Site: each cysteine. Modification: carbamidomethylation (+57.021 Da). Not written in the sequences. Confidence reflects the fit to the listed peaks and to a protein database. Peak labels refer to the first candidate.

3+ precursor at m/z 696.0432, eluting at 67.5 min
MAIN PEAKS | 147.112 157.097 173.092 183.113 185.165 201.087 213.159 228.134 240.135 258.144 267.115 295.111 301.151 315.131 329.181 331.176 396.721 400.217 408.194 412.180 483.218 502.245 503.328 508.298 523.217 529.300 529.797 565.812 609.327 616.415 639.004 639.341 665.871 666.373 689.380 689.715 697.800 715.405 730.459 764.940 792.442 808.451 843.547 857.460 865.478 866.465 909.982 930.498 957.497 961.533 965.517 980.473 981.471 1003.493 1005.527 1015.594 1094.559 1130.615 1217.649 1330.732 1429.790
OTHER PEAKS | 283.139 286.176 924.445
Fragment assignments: 147.112 (y1), 503.328 (y4), 616.415 (y5), 730.459 (y6), 843.547 (y7), 1015.594 (y9), 508.298 (y9++), 1130.615 (y10), 565.812 (y10++), 1217.649 (y11), 609.327 (y11++), 1330.732 (y12), 665.871 (y12++), 1429.790 (y13), 715.405 (y13++), 764.940 (y14++), 808.451 (y15++), 865.478 (y16++), 965.517 (y18++), 157.097 (b2), 228.134 (b3), 173.092 (int(AE-CO)), 185.165 (int(VI-CO)), 201.087 (int(AE)), 213.159 (int(VI)), 283.139 (int(NSV-H2O)), 286.176 (int(SVV)), 301.151 (int(NSV)), 315.131 (int(AEN)), 400.217 (int(NSVV)), 666.373 (y12++ iso1)
Assignment: GVAENSVVISN[Deamidated]GDINLSLRK, probability 0.99
Chemical formula: C88H152N26O32
Intensity explained: 65%
Bonds covered: 15 of 19
Source protein: Coilin (COIL, P38432)
Location: 89-108
Protein's organism: Homo sapiens

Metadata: The sample was obtained from Homo sapiens. Sample details: method: label-free. Protease for the digest: trypsin. The peptide ions were fragmented by HCD.